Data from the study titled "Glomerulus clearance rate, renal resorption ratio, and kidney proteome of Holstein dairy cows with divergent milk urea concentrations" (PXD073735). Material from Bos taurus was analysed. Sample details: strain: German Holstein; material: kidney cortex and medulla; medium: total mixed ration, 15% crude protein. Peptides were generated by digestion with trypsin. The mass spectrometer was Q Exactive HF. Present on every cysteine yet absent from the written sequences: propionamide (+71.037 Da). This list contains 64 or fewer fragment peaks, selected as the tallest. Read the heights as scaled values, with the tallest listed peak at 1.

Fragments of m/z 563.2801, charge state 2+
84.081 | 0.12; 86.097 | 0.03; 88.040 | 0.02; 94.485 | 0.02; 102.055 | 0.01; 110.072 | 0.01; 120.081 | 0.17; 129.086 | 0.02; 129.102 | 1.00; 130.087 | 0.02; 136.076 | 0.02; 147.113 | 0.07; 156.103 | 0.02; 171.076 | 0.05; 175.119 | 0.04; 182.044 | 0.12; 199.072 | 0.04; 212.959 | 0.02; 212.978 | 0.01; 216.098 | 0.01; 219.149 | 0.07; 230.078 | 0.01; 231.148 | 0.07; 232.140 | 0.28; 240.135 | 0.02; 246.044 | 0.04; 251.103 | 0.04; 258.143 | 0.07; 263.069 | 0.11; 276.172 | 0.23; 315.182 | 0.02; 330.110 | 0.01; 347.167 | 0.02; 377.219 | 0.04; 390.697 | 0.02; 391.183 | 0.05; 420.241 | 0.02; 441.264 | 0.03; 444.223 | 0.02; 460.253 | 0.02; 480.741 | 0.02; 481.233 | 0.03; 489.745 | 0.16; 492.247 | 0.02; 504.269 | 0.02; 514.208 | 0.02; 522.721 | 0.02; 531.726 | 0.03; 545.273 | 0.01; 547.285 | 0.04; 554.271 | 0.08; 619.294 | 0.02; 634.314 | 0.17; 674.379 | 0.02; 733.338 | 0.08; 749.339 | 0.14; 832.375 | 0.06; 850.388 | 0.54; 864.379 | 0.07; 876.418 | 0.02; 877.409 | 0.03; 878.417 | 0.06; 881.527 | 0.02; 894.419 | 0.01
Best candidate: FKTDSSIN[Deamidated]GR - very high, 99%
PTMs: deamidation on N8 | Calculated mass: 1124.5462 Da | Backbone bonds with an ion: 9 of 9 | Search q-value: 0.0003 | Source protein: Cubilin (CUBN, F1MKV7) | Species: Bos taurus
Assigned peaks: 175.119 (y1 +R); 232.140 (y2 +G); 347.167 (y3 +N[Deamidated]); 460.253 (y4 +I); 547.285 (y5 +S); 634.314 (y6 +S); 749.339 (y7 +D); 850.388 (y8 +T); 489.745 (y9^2 +K); 276.172 (b2 +FK); 377.219 (b3 +T); 492.247 (b4 +D); 894.419 (b8); 832.375 (y8-18); 480.741 (y9-18^2); 481.233 (y9-17^2); 876.418 (b8-18); 554.271 (p-18^2); 84.081 (imm. K-17); 86.097 (imm. L/I); 88.040 (imm. D); 120.081 (imm. F)